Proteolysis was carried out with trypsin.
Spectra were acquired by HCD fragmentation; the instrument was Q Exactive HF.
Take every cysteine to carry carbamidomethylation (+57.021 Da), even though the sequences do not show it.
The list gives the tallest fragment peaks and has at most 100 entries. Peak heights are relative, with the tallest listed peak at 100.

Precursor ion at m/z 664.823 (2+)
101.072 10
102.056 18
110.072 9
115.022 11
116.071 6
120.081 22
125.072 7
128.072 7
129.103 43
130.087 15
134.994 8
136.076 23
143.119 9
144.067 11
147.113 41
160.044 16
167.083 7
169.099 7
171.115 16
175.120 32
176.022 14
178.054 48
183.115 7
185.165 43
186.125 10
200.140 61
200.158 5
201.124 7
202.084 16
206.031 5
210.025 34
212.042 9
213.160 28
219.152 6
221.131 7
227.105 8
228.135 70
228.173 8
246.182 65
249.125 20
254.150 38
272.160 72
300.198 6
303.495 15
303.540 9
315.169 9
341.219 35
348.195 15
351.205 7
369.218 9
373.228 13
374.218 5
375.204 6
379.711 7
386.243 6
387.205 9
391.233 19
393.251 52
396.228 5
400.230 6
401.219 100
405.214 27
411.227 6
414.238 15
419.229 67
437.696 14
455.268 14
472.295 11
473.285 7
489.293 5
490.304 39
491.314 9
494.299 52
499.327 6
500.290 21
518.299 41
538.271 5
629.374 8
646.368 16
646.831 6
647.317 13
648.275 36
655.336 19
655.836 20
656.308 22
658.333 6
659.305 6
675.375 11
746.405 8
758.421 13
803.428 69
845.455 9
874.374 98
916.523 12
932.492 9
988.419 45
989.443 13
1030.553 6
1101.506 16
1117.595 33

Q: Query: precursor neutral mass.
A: Evaluating 2 × (m/z − 1.00728) gives 1327.631 Da.

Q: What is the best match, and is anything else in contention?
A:
* NLLNPEPESCR (0.95)

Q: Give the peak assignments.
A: 102.056 (imm. E), 175.120 (y1+), 200.140 (a2+), 228.135 (b2+), 341.219 (b3+), 437.696 (y7++), 455.268 (b4+), 648.275 (y5+), 656.308 (parent-NH3++), 874.374 (y7+), 988.419 (y8+), 1101.506 (y9+)

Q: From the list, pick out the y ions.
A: y1, y5, y7, y8 and y9.

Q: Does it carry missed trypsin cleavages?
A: No missed sites.

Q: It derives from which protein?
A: Glutamate synthase large subunit (gltB, A0ABT6TBD1, Cohnella hashimotonis), residues 552 to 562.

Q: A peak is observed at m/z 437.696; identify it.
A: Peak at m/z 437.696, assigned y7++: the last 7 residues (PEPESCR), charge 2+.